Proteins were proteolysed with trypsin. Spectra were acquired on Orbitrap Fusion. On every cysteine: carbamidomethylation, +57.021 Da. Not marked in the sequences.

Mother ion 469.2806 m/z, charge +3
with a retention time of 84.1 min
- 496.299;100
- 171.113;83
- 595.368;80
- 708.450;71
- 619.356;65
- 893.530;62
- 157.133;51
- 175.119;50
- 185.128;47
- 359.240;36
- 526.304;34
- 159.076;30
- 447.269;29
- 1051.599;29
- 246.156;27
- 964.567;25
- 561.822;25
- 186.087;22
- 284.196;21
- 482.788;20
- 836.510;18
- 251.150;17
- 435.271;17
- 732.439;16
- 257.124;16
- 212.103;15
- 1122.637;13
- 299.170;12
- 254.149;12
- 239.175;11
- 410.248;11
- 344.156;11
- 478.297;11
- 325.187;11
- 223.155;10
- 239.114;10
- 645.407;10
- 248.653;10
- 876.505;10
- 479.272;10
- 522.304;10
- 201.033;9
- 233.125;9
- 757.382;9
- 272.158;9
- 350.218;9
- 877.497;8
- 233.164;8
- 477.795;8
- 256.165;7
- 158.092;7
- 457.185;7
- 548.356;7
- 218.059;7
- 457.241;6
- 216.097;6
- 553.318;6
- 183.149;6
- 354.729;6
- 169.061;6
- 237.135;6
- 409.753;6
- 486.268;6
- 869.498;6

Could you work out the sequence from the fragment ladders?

The precursor appears at m/z 469.2806 with charge 3+; its neutral mass is 1404.820 Da.

From a start of water plus a proton (19.018), the y ions read from the C-terminal end:
y1 175.119: +156.101 = R
y2 246.156: +71.037 = A
y3 359.240: +113.084 = L/I
y4 496.299: +137.059 = H
y5 595.368: +99.069 = V
y6 708.450: +113.082 = L/I
y7 836.510: +128.060 = Q
y8 893.530: +57.020 = G
y9 964.567: +71.037 = A
y10 1051.599: +87.032 = S
y11 1122.637: +71.038 = A
From the last y ion to the intact peptide (MH+): 283.19 = an unresolved gap

Take a proton (1.007) as the start and read the b series from the N-terminus:
b2 171.113: +170.106 = a gap, perhaps A + V, or G + L/I
b3 284.196: +113.083 = L/I

Reading, N- to C-terminus: [gap 170.106]LASAGQLVHLAR (unresolved stretches are given as masses). Leu and Ile weigh the same, so both are written L.

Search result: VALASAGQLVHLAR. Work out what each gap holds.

VA weighs 170.106, for the gap of 170.106.
Peptide mass: 1404.820 Da (calculated).

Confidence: 99%
Peak assignments:
496.299,y4
171.113,b2
595.368,y5
708.450,y6
893.530,y8
157.133,AL-CO internal
175.119,y1
185.128,AL internal
359.240,y3
526.304,y10^2+
159.076,AS internal
447.269,y8^2+
1051.599,y10
246.156,y2
964.567,y9
561.822,y11^2+
186.087,GQ internal
284.196,b3
482.788,y9^2+
836.510,y7
251.150,HL internal
257.124,AGQ internal
1122.637,y11
299.170,GQL internal
254.149,LAS-H2O internal
410.248,y7-NH3^2+
344.156,SAGQ internal
223.155,HL-CO internal
248.653,y4^2+
876.505,y8-NH3
479.272,y4-NH3
272.158,LAS internal
350.218,LVH internal
256.165,ALA internal
158.092,y1-NH3
216.097,SAG internal
354.729,y6^2+
237.135,VH internal
Likely interfering peptide: GCSMTHLPSFIR (3+), giving b2 218.059, y3 435.271, y4 522.304, y5 619.356, y6 732.439, y7 869.498